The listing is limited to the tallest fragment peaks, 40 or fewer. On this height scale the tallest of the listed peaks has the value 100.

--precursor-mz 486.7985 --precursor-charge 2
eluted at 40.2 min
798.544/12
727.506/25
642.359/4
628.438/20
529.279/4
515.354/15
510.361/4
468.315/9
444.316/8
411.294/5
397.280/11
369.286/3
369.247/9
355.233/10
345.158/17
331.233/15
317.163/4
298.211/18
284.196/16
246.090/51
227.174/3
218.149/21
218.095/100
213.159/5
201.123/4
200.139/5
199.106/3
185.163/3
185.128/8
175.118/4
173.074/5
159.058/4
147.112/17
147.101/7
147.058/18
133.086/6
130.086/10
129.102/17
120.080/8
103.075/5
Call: (+43.01)-MAVLALLAK
Certainty: 99%
Competing matches: none close
Chemical formula: C44H81N11O11S | Explained intensity: 89% | Bond coverage: 8 of 8 | From protein: DNA-dependent protein kinase catalytic subunit (PRKDC, P78527) | Species: Homo sapiens | Residues the ladder does not order: none
Labelled peaks:
* 218.095 = a_2
* 246.090 = b_2
* 727.506 = y_7
* 218.149 = y_2
* 628.438 = y_6
* 147.058 = a_1
* 298.211 = int. LAL
* 147.112 = y_1
* 345.158 = b_3
* 129.102 = y_1-H2O
* 284.196 = int. AVL
* 331.233 = y_3
* 515.354 = y_5
* 798.544 = y_8
* 397.280 = int. VLAL
* 130.086 = y_1-NH3
* 355.233 = int. AVLA
* 369.247 = int. ALLA
* 185.128 = int. LA
* 444.316 = y_4
* 213.159 = int. VL
* 411.294 = int. LALL
* 200.139 = y_2-H2O
* 529.279 = b_5
* 317.163 = a_3
* 201.123 = y_2-NH3
* 642.359 = b_6
* 185.163 = int. VL-CO
* 227.174 = int. LL

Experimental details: This sample is of Homo sapiens origin. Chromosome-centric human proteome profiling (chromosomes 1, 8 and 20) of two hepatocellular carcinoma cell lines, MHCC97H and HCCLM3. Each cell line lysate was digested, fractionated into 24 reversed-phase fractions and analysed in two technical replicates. The sample: run type: fraction series; strain: MHCC97H; material: cells; health: hepatocellular carcinoma; method: Q Exactive, data-dependent LC-MS/MS. The method of fragmentation was HCD.